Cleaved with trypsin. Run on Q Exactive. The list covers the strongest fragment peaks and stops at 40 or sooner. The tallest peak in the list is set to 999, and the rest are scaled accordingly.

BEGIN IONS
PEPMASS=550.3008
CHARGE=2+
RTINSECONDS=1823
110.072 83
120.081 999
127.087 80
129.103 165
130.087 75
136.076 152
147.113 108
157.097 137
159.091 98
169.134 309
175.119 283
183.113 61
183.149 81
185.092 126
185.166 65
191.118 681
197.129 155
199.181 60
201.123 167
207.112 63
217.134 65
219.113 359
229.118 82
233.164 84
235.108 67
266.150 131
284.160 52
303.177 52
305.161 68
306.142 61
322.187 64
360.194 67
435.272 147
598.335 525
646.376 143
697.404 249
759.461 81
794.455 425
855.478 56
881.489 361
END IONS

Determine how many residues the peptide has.
Number of residues: 9.

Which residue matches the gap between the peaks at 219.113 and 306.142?
Difference 87.029, in line with serine (S) (residue mass 87.032).

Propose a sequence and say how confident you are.
#1 AFSPVYIFR 0.99

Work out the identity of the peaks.
175.119	y1 +R
322.187	y2 +F
435.272	y3 +I
598.335	y4 +Y
697.404	y5 +V
794.455	y6 +P
881.489	y7 +S
219.113	b2 +AF
306.142	b3 +S
305.161	y2-NH3
191.118	a2
157.097	int SP-CO
169.134	int PV-CO
185.092	int SP
197.129	int PV
207.112	int FS-CO
235.108	int FS
266.150	int SPV-H2O
284.160	int SPV
360.194	int PVY
120.081	immonium F
136.076	immonium Y

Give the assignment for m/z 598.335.
m/z 598.335, ion y4, the last 4 residues (YIFR), charge 1+.